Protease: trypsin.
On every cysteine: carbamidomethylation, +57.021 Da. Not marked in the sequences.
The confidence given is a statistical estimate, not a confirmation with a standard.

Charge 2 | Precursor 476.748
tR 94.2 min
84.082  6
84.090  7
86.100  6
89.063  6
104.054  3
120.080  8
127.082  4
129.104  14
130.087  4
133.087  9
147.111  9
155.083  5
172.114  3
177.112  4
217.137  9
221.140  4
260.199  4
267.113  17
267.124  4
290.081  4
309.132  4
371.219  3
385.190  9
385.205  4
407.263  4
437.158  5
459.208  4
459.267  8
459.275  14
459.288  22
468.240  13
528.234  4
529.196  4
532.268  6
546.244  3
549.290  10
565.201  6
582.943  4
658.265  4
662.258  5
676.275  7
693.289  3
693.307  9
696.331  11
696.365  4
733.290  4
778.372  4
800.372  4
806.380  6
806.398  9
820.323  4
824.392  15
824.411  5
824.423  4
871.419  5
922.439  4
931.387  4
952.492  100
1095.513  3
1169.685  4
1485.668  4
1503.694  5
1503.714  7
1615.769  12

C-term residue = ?
Residue: lysine (K).

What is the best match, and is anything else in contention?
1) KQCEFIK: high

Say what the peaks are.
147.111 → y(1)
260.199 → y(2)
407.263 → y(3)
696.331 → y(5)
824.392 → y(6)
546.244 → b(4)
693.307 → b(5)
806.380 → b(6)
130.087 → y(1)-NH3
528.234 → b(4)-H2O
529.196 → b(4)-NH3
676.275 → b(5)-NH3
468.240 → p-NH3 2+
952.492 → p
120.080 → imm F

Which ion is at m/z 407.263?
For m/z 407.263, the assignment is y(3): the last 3 residues (FIK), charge 1+.